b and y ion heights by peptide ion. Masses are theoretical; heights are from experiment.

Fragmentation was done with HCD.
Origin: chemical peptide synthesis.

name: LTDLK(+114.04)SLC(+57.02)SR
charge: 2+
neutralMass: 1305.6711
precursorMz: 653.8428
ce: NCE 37
ms2:
- [622.30, 100, "y5"]
- [864.44, 47, "y6"]
- [1092.55, 30, "y8"]
- [330.17, 20, "b3"]
- [535.27, 19, "y4"]
- [977.52, 19, "y7"]
- [422.18, 17, "y3"]
- [175.12, 8, "y1"]
- [262.15, 8, "y2"]
- [1193.59, 7, "y9"]
- [215.14, 6, "b2"]
- [489.26, 5, "y7++"]
- [432.72, 4, "y6++"]
- [443.25, 3, "b4"]
- [597.30, 1, "y9++"]

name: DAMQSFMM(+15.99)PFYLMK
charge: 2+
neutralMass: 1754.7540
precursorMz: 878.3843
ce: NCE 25
ms2:
- [798.42, 100, "y6"]
- [1076.50, 54, "y8"]
- [945.46, 44, "y7"]
- [1310.60, 40, "y10"]
- [391.24, 35, "y3"]
- [785.35, 33, "y12++"]
- [1223.57, 31, "y9"]
- [446.17, 30, "b4"]
- [278.15, 28, "y2"]
- [533.20, 27, "b5"]
- [719.83, 27, "y11++"]
- [958.35, 27, "b8"]
- [318.11, 24, "b3"]
- [147.11, 23, "y1"]
- [187.07, 20, "b2"]
- [680.27, 16, "b6"]
- [554.30, 14, "y4"]

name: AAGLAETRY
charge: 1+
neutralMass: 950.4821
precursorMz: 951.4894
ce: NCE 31
ms2:
- [439.23, 100, "y3"]
- [770.42, 34, "b8"]
- [313.19, 27, "b4"]
- [200.10, 16, "b3"]
- [384.22, 14, "b5"]
- [513.27, 10, "b6"]
- [338.18, 9, "y2"]
- [614.31, 5, "b7"]
- [639.31, 5, "y5"]
- [752.39, 5, "y6"]
- [809.42, 4, "y7"]
- [143.08, 3, "b2"]

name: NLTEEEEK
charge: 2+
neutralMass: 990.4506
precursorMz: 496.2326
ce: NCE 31
ms2:
- [764.33, 100, "y6"]
- [663.28, 22, "y5"]
- [228.13, 21, "b2"]
- [147.11, 17, "y1"]
- [276.16, 12, "y2"]
- [534.24, 12, "y4"]
- [405.20, 6, "y3"]
- [877.41, 5, "y7"]
- [329.18, 3, "b3"]
- [382.67, 2, "y6++"]
- [439.21, 2, "y7++"]

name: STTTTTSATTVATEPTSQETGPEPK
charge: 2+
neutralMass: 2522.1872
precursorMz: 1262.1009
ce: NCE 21
ms2:
- [1170.56, 100, "y11"]
- [1471.69, 93, "y14"]
- [1400.65, 43, "y13"]
- [1299.61, 33, "y12"]
- [1016.49, 26, "y20++"]
- [1052.51, 17, "b11"]
- [1353.64, 16, "b14"]
- [1570.76, 16, "y15"]
- [1123.55, 12, "b12"]
- [1671.81, 12, "y16"]
- [1772.85, 11, "y17"]
- [244.17, 9, "y2"]
- [751.35, 9, "b8"]
- [1224.60, 9, "b13"]
- [527.28, 8, "y5"]
- [628.33, 6, "y6"]
- [852.39, 6, "b9"]
- [1843.89, 6, "y18"]
- [470.26, 4, "y4"]
- [757.37, 4, "y7"]
- [953.44, 4, "b10"]
- [972.46, 4, "y9"]
- [1930.92, 4, "y19"]
- [885.43, 3, "y8"]

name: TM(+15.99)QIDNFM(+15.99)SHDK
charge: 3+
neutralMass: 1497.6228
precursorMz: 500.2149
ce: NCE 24
ms2:
- [625.78, 100, "y10++"]
- [561.75, 47, "y9++"]
- [249.09, 34, "b2"]
- [486.23, 31, "y4"]
- [505.21, 31, "y8++"]
- [447.69, 28, "y7++"]
- [633.27, 28, "y5"]
- [699.29, 28, "y11++"]
- [147.11, 19, "y1"]
- [390.67, 19, "y6++"]
- [377.15, 16, "b3"]
- [719.30, 16, "b6"]
- [262.14, 12, "y2"]
- [490.23, 12, "b4"]
- [605.26, 12, "b5"]
- [780.33, 12, "y6"]
- [1009.40, 12, "y8"]
- [317.14, 3, "y5++"]

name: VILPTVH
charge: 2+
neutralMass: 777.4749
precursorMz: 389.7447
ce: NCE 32
ms2:
- [156.08, 100, "y1"]
- [453.25, 79, "y4"]
- [213.16, 55, "b2"]
- [255.15, 43, "y2"]
- [566.33, 37, "y5"]
- [356.19, 15, "y3"]
- [227.13, 11, "y4++"]
- [679.41, 3, "y6"]
- [283.67, 1, "y5++"]
- [326.24, 1, "b3"]